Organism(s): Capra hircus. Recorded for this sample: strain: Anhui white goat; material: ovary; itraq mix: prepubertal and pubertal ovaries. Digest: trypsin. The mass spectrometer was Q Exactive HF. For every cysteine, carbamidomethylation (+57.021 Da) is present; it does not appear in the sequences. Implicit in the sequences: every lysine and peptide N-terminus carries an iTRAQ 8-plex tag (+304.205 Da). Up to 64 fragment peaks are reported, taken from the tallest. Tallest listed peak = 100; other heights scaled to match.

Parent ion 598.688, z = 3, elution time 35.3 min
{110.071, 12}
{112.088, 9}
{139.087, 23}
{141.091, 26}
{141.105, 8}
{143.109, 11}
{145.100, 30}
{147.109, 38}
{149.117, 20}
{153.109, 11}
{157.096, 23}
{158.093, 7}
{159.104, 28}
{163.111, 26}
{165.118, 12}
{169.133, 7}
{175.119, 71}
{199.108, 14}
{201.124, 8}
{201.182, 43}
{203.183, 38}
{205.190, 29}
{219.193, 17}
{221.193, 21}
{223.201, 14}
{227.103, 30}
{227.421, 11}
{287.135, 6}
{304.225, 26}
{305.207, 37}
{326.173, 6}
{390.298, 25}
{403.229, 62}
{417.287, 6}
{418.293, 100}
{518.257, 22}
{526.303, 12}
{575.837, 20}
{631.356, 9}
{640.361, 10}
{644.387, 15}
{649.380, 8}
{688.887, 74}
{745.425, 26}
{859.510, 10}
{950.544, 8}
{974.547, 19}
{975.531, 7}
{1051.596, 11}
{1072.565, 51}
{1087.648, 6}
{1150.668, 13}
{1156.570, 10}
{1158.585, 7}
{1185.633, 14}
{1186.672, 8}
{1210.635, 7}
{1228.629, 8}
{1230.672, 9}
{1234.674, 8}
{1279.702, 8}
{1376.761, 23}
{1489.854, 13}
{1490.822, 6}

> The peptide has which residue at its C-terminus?
Arginine (R).

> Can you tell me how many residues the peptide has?
10 amino acid residues.

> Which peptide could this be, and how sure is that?
#1 LPEVTKDVER (99%)

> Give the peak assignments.
- 175.119: y1
- 403.229: y3
- 518.257: y4
- 950.544: y5
- 1051.596: y6
- 526.303: y6²⁺
- 1150.668: y7
- 575.837: y7²⁺
- 1279.702: y8
- 640.361: y8²⁺
- 1376.761: y9
- 688.887: y9²⁺
- 418.293: b1
- 644.387: b3
- 158.093: y1-NH3
- 287.135: y2-NH3
- 631.356: y8-H2O²⁺
- 390.298: a1
- 649.380: internal-TKD
- 859.510: internal-PEVTK
- 974.547: internal-PEVTKD
- 112.088: immonium R-NH3

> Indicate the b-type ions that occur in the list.
b1 and b3.

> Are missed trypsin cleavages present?
The missed-cleavage count is 1, with no cut after K6.

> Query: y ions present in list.
y1, y3, y4, y5, y6, y7, y8 and y9.

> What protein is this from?
Serpin H1 (A0A8C2P708), residues 253 to 262 (other genes whose proteins hold it: 3).